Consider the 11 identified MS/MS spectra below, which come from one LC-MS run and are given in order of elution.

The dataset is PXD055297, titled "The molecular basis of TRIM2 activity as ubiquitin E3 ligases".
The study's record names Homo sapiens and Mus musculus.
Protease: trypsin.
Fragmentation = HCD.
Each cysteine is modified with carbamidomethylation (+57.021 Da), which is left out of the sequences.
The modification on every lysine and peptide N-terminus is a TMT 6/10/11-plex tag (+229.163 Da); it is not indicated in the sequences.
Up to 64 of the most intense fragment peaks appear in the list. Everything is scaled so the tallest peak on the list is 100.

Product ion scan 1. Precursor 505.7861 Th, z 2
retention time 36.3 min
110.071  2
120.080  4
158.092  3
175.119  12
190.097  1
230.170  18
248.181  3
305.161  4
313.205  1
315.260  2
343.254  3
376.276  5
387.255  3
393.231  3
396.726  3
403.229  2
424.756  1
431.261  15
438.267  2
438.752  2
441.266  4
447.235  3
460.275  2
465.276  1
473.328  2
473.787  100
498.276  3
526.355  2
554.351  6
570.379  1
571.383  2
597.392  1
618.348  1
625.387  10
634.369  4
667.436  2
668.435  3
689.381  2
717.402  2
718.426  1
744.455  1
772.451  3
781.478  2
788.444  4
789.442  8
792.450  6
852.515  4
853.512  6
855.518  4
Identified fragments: y(1) at 175.119; y(3) at 393.231; b(4) at 618.348; b(5) at 689.381; y(1)-NH3 at 158.092; y(2)-NH3 at 305.161; b(4)-CH4SO at 554.351; b(5)-CH4SO at 625.387; b(6)-CH4SO at 772.451; precursor-CH4SO^2 at 473.787; imm. F at 120.080; whole tag at 230.170
Top candidate: GALM(ox)AFR
Probability correct: 90%
Elemental formula: C42[13C]4H76N11[15N]O11S
Calculated monoisotopic mass: 1009.5582 Da
Protein's organism: Mus musculus
Order not fixed by the main ion series: G1-M4

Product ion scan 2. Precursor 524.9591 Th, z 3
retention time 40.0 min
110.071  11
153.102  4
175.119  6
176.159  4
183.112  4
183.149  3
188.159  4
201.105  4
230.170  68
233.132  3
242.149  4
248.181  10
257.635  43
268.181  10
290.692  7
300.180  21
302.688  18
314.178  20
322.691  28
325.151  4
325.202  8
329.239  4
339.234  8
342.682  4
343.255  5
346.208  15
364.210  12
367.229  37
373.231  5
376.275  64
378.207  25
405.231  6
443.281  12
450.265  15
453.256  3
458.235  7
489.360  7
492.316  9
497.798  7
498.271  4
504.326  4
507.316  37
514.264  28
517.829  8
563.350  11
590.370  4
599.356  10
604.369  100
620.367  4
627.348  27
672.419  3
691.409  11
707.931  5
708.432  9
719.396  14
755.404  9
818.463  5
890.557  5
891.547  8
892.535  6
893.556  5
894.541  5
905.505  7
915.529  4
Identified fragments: y(1) at 376.275; y(2) at 507.316; y(3) at 604.369; y(3)^2 at 302.688; y(4) at 719.396; y(5) at 818.463; b(1) at 367.229; b(2) at 514.264; b(2)^2 at 257.635; b(3) at 627.348; b(3)^2 at 314.178; b(4) at 755.404; b(4)^2 at 378.207; b(2)-CH4SO at 450.265; b(3)-CH4SO at 563.350; b(4)-CH4SO at 691.409; b(6)-CH4SO at 905.505; a(1) at 339.234; a(3) at 599.356; int(LQ) at 242.149; imm. H at 110.071; whole tag at 230.170
Top candidate: HM(ox)LQVDPMK
Probability correct: 99%
Elemental formula: C63[13C]8H119N15[15N]2O18S2
Calculated monoisotopic mass: 1571.8570 Da
Order not fixed by the main ion series: none

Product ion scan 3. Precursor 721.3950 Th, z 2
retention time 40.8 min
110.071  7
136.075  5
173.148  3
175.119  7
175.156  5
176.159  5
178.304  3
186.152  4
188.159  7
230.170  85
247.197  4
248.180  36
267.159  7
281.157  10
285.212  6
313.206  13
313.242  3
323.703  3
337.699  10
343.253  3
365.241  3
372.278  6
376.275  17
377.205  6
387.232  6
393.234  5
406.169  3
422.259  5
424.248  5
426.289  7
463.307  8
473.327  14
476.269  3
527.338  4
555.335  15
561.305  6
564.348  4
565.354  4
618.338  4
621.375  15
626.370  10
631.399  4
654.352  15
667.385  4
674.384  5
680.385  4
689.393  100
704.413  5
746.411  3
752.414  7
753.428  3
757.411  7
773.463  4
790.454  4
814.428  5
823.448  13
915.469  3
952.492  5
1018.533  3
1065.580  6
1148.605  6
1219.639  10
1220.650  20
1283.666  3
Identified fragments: y(1) at 376.275; y(2) at 463.307; y(3) at 564.348; y(4) at 621.375; y(5) at 752.414; y(6) at 823.448; y(7) at 952.492; y(8) at 1065.580; b(1) at 377.205; b(2)-CH4SO at 426.289; b(3)-CH4SO at 555.335; b(4)-CH4SO at 626.370; b(5)-CH4SO at 757.411; b(6)-CH4SO at 814.428; precursor-CH4SO^2 at 689.393; whole tag at 230.170
Top candidate: M(ox)LEAMGTSK
Probability correct: 90%
Elemental formula: C55[13C]8H110N12[15N]2O19S2
Calculated monoisotopic mass: 1440.7722 Da
Protein's organism: Mus musculus
Order not fixed by the main ion series: none

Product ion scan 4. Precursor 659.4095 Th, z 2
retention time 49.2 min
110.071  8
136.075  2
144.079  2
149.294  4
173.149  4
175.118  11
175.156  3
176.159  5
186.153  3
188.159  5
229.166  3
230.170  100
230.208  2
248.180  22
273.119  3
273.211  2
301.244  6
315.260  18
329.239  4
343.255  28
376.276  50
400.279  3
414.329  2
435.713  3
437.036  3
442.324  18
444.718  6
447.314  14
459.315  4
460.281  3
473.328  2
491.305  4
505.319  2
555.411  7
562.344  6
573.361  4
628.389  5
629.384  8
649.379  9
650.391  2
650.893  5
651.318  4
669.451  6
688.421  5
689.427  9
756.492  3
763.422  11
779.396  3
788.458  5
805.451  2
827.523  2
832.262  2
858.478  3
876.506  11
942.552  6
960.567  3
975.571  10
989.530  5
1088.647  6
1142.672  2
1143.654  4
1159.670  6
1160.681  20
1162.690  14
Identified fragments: y(1) at 376.276; y(2) at 491.305; y(3) at 562.344; y(4) at 649.379; y(5) at 763.422; y(6) at 876.506; y(7) at 975.571; b(1) at 343.255; b(2) at 442.324; b(3) at 555.411; b(4) at 669.451; b(5) at 756.492; b(6) at 827.523; b(7) at 942.552; y(6)-H2O at 858.478; a(1) at 315.260; a(2) at 414.329; precursor-NH3^2 at 650.893; int(NSA) at 273.119; whole tag at 230.170
Top candidate: IVLNSADK
Probability correct: 99%
Elemental formula: C53[13C]8H106N12[15N]2O17
Calculated monoisotopic mass: 1316.8069 Da
Protein's organism: Mus musculus
Order not fixed by the main ion series: none

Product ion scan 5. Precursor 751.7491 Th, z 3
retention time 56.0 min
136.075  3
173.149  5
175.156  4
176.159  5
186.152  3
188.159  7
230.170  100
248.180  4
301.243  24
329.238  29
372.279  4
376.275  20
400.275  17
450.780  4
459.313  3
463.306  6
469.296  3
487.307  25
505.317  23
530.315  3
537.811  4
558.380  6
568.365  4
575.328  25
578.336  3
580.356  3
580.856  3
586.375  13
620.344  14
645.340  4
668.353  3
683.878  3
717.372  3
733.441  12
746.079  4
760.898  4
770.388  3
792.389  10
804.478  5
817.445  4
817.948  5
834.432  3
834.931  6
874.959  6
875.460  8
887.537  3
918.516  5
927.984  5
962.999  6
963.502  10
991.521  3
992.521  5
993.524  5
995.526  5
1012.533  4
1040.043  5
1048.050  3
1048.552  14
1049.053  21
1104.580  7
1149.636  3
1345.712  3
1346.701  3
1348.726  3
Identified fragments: y(1) at 376.275; y(2) at 505.317; y(3) at 620.344; y(5) at 792.389; y(6) at 1149.636; y(6)^2 at 575.328; y(8)^2 at 668.353; y(10)^2 at 760.898; y(11)^2 at 834.432; y(14)^2 at 962.999; b(1) at 329.238; b(2) at 400.275; b(3) at 487.307; b(4) at 586.375; b(5) at 733.441; b(6) at 804.478; b(7) at 918.516; b(9) at 1104.580; b(12)^2 at 817.445; b(13)^2 at 874.959; y(12)-NH3^2 at 875.460; b(3)-H2O at 469.296; b(4)-H2O at 568.365; a(1) at 301.243; a(2) at 372.279; a(3) at 459.313; a(4) at 558.380; precursor-NH3^3 at 746.079; int(DKG) at 530.315; int(DKGD) at 645.340; whole tag at 230.170; b(12)^2 isotope at 817.948; y(11)^2 isotope at 834.931; y(14)^2 isotope at 963.502
Top candidate: VASVFANADKGDDEK
Probability correct: 99%
Elemental formula: C90[13C]12H164N21[15N]3O32
Calculated monoisotopic mass: 2252.2257 Da
Order not fixed by the main ion series: A8-D9, G11-D12

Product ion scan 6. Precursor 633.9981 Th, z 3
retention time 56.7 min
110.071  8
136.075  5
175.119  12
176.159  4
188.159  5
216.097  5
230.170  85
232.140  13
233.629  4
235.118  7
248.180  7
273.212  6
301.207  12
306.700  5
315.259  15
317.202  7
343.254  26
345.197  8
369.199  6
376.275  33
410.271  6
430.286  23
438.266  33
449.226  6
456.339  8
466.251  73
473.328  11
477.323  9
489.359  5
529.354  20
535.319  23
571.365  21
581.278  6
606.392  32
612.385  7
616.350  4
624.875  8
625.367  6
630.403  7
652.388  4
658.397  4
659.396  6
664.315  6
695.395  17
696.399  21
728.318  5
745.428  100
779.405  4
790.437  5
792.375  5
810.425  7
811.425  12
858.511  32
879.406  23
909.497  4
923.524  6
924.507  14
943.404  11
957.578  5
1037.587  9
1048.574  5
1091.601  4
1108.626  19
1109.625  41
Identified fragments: y(1) at 175.119; y(2) at 232.140; y(3) at 369.199; y(4) at 466.251; y(4)^2 at 233.629; y(5) at 581.278; y(6) at 728.318; y(8) at 943.404; b(1) at 317.202; b(2) at 430.286; b(3) at 529.354; b(4) at 630.403; b(5) at 745.428; b(6) at 858.511; b(7) at 957.578; y(4)-NH3 at 449.226; y(6)-CH4SO at 664.315; y(7)-CH4SO at 792.375; y(8)-CH4SO at 879.406; b(4)-H2O at 612.385; imm. H at 110.071; whole tag at 230.170
Top candidate: SIVTDLVSQM(ox)DPHGR
Probability correct: 99%
Elemental formula: C77[13C]4H135N22[15N]O27S
Calculated monoisotopic mass: 1898.9723 Da
Order not fixed by the main ion series: S8-Q9

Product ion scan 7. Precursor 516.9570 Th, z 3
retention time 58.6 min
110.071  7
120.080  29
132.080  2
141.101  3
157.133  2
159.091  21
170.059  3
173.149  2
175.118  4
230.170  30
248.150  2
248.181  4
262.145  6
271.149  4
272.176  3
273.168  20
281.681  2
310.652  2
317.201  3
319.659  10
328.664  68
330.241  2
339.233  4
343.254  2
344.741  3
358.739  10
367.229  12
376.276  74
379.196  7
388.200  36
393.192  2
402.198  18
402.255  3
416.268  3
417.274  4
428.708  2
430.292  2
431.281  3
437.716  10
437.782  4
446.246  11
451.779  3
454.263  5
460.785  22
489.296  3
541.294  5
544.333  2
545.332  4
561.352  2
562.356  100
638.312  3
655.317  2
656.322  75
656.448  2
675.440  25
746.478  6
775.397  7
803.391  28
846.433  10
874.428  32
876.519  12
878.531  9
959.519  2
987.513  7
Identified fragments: y(1) at 376.276; y(2) at 562.356; y(2)^2 at 281.681; y(3) at 675.440; y(4) at 746.478; b(1) at 367.229; b(2) at 454.263; b(3) at 541.294; b(3)^2 at 271.149; b(4) at 656.322; b(4)^2 at 328.664; b(5) at 803.391; b(5)^2 at 402.198; b(6) at 874.428; b(6)^2 at 437.716; b(7) at 987.513; y(2)-NH3 at 545.332; y(2)-NH3^2 at 273.168; y(5)-NH3 at 876.519; b(3)-H2O^2 at 262.145; b(4)-H2O at 638.312; b(4)-H2O^2 at 319.659; b(5)-H2O^2 at 393.192; b(6)-H2O^2 at 428.708; a(1) at 339.233; a(5) at 775.397; a(6) at 846.433; a(7) at 959.519; imm. H at 110.071; imm. F at 120.080; imm. W at 159.091; whole tag at 230.170
Top candidate: HSSDFALWK
Probability correct: 99%
Elemental formula: C67[13C]8H111N15[15N]2O18
Calculated monoisotopic mass: 1547.8502 Da
Protein's organism: Mus musculus
Order not fixed by the main ion series: none

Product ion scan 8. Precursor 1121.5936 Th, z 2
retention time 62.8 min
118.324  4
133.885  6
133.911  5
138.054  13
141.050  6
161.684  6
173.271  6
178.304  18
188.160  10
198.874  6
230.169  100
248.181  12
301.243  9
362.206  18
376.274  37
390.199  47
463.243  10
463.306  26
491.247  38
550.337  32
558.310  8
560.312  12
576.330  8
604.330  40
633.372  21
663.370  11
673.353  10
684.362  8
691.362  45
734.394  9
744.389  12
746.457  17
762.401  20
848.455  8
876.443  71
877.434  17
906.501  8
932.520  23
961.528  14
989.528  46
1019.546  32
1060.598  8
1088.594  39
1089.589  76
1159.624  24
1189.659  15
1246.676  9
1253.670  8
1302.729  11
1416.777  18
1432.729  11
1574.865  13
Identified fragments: y(1) at 376.274; y(2) at 463.306; y(3) at 550.337; b(1) at 390.199; b(2) at 491.247; b(3) at 604.330; b(4) at 691.362; b(5) at 762.401; b(6) at 876.443; b(7) at 989.528; b(8) at 1088.594; b(9) at 1159.624; b(12) at 1432.729; y(4)-CH4SO at 633.372; y(5)-CH4SO at 746.457; y(7)-CH4SO at 932.520; y(8)-CH4SO at 1019.546; y(10)-CH4SO at 1189.659; y(12)-CH4SO at 1416.777; b(4)-H2O at 673.353; b(5)-H2O at 744.389; a(1) at 362.206; a(3) at 576.330; a(4) at 663.370; a(7) at 961.528; a(8) at 1060.598; precursor-CH4SO^2 at 1089.589; whole tag at 230.169
Top candidate: CTLSANLVASGELM(ox)SSK
Probability correct: 99%
Elemental formula: C88[13C]8H166N22[15N]2O32S2
Calculated monoisotopic mass: 2241.1751 Da
Order not fixed by the main ion series: S10-E12, L13-M14

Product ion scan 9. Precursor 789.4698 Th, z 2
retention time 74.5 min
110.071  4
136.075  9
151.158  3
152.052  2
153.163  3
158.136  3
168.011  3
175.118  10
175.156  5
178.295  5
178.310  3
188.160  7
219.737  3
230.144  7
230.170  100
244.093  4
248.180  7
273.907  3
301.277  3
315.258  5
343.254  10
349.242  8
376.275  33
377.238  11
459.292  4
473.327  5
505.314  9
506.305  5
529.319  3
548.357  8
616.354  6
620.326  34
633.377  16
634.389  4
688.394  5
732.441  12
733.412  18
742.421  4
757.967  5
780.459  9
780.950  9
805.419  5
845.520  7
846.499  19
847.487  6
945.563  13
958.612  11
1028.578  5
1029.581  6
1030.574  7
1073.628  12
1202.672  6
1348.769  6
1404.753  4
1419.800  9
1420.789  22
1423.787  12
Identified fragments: y(1) at 376.275; y(2) at 505.314; y(3) at 633.377; y(4) at 732.441; y(5) at 845.520; y(6) at 958.612; b(1) at 377.238; b(3) at 620.326; b(4) at 733.412; b(5) at 846.499; b(6) at 945.563; b(7) at 1073.628; b(8) at 1202.672; y(3)-NH3 at 616.354; a(1) at 349.242; precursor-H2O^2 at 780.459; precursor-NH3^2 at 780.950; int(QD) at 244.093; whole tag at 230.170
Top candidate: FQDLLVQEK
Probability correct: 99%
Elemental formula: C67[13C]8H122N14[15N]2O20
Calculated monoisotopic mass: 1576.9230 Da
Protein's organism: Mus musculus
Order not fixed by the main ion series: Q2-D3

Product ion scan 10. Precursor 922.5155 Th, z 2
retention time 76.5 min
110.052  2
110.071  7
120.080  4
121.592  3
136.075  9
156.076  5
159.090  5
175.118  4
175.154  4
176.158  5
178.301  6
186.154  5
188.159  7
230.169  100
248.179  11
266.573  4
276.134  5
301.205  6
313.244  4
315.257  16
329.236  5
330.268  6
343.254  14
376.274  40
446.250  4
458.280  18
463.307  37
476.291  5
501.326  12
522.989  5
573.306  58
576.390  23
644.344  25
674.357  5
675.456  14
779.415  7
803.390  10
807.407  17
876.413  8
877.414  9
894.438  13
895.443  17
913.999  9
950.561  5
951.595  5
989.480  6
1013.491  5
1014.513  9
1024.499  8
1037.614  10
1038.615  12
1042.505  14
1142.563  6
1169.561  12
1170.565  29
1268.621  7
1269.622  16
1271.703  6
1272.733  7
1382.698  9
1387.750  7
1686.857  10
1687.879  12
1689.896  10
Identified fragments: y(1) at 376.274; y(2) at 463.307; y(3) at 576.390; y(4) at 675.456; y(7) at 1037.614; y(9) at 1271.703; b(1) at 343.254; b(2) at 458.280; b(3) at 573.306; b(4) at 644.344; b(5) at 807.407; b(6) at 894.438; b(8) at 1169.561; b(9) at 1268.621; a(1) at 315.257; a(5) at 779.415; precursor-NH3^2 at 913.999; int(FQ) at 276.134; imm. F at 120.080; imm. Y at 136.075; whole tag at 230.169; y(7) isotope at 1038.615
Top candidate: LDDAYSFQVISK
Probability correct: 99%
Elemental formula: C79[13C]8H136N16[15N]2O25
Calculated monoisotopic mass: 1843.0133 Da
Protein's organism: Mus musculus
Order not fixed by the main ion series: F7-Q8

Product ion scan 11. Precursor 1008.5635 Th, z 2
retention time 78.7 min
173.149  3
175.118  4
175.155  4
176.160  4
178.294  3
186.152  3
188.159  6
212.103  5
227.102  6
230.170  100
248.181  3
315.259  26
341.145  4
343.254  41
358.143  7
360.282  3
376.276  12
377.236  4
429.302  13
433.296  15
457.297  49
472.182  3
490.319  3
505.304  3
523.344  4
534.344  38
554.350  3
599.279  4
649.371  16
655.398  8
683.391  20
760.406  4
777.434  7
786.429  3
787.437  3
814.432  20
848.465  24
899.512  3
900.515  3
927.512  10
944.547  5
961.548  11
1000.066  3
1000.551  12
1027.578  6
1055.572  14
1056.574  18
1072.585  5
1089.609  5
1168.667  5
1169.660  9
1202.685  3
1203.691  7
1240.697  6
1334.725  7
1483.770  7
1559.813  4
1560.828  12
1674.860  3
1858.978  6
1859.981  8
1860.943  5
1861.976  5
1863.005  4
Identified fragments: y(1) at 376.276; y(2) at 433.296; y(3) at 534.344; y(4) at 649.371; y(5) at 777.434; y(6) at 848.465; y(7) at 961.548; y(8) at 1089.609; y(9) at 1202.685; b(1) at 343.254; b(2) at 457.297; b(3) at 554.350; b(4) at 683.391; b(5) at 814.432; b(6) at 927.512; b(7) at 1055.572; b(8) at 1168.667; y(5)-NH3 at 760.406; y(8)-NH3 at 1072.585; a(1) at 315.259; a(2) at 429.302; a(4) at 655.398; a(7) at 1027.578; int(NP) at 212.103; int(PE) at 227.102; int(NPE) at 341.145; int(PEM) at 358.143; int(NPEM) at 472.182; whole tag at 230.170; b(7) isotope at 1056.574
Top candidate: LNPEMLQIAQDTGK
Probability correct: 99%
Elemental formula: C82[13C]8H152N20[15N]2O27S
Calculated monoisotopic mass: 2015.1127 Da
Order not fixed by the main ion series: none